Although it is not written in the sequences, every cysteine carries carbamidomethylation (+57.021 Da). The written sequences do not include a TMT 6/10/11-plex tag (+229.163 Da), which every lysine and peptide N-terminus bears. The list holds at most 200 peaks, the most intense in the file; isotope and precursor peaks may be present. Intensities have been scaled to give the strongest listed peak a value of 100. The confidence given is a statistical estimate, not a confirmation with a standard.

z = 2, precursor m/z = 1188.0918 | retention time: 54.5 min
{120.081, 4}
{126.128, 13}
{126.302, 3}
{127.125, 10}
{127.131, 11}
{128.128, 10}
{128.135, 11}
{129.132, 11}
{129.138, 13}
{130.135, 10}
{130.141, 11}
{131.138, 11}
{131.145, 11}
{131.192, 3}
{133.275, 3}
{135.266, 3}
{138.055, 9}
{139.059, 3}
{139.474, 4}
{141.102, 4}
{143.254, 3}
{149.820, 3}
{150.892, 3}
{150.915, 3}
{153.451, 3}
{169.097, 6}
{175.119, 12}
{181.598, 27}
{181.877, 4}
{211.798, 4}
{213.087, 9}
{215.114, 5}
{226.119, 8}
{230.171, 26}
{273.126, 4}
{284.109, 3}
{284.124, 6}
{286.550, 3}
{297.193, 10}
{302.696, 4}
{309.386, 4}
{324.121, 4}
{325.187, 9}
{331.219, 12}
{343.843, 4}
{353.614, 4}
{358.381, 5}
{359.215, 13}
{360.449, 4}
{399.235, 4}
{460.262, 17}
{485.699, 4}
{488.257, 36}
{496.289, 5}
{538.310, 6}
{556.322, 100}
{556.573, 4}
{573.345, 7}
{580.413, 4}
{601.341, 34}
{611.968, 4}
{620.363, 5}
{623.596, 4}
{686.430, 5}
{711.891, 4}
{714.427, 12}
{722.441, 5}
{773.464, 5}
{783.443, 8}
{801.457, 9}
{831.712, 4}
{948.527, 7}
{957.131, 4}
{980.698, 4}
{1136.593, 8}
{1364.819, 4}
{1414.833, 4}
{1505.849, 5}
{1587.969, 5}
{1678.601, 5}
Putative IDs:
  EELLSFMGAEEAAPDPAGVGR (0.90)
PTMs: only the fixed ones | Elemental formula: C100[13C]4H164N25[15N]O35S | Theoretical neutral mass: 2374.1678 Da | Matched intensity: 70% | Bonds covered: 9 of 20 | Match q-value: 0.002 | Observed mass: 2374.169 Da | Order not shown by the fragments: M7-G8, A9-D15, P16-G20
What each peak is: 556.322 = y6, 488.257 = b2, 601.341 = b3, 230.171 = whole tag, 460.262 = a2, 359.215 = b1, 129.138 = tag reporter, 126.128 = tag reporter, 175.119 = y1, 714.427 = b4, 331.219 = a1, 131.145 = tag reporter, 127.131 = tag reporter, 128.135 = tag reporter, 129.132 = tag reporter, 130.141 = tag reporter, 131.138 = tag reporter, 130.135 = tag reporter, 128.128 = tag reporter, 127.125 = tag reporter, 801.457 = b5, 213.087 = internal PD, 325.187 = internal PAGV, 226.119 = internal PAG, 783.443 = b5-H2O, 1136.593 = b8, 573.345 = a3, 948.527 = b6, 169.097 = internal AP, 284.124 = internal APD, 686.430 = a4, 215.114 = y2-NH3, 773.464 = a5, 141.102 = internal AP-CO, 120.081 = immonium F

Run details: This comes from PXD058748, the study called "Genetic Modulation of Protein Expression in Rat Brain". The sample derives from Rattus norvegicus. Sample details: material: whole brain. Digestion enzyme: trypsin. Spectra were acquired by HCD fragmentation; the instrument was Orbitrap Fusion.